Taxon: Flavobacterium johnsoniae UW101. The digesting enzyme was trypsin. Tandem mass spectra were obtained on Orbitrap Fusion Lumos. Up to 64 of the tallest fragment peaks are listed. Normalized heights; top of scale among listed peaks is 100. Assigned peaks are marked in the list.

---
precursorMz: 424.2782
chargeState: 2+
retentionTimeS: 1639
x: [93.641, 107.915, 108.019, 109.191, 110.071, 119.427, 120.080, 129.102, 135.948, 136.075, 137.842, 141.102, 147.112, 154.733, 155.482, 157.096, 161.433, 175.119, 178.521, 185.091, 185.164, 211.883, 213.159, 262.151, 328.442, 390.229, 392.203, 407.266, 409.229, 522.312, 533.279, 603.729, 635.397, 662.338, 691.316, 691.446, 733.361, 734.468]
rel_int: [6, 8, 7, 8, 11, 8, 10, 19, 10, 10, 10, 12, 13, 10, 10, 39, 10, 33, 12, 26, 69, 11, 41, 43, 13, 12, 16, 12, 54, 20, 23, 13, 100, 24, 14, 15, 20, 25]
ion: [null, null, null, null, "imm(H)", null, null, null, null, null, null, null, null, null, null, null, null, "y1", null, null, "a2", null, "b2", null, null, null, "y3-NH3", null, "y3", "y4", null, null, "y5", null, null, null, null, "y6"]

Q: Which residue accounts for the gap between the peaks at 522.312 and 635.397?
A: Peak-to-peak difference 113.085; matches leucine or isoleucine (L/I), residue mass 113.084.

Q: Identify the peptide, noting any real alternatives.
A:
1. IVIIPHR | high

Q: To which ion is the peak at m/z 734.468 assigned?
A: The signal at m/z 734.468 is annotated y6: the last 6 residues (VIIPHR), charge 1+.

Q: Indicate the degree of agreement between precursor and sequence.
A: -2.5 ppm, based on a calculated m/z of 424.2793.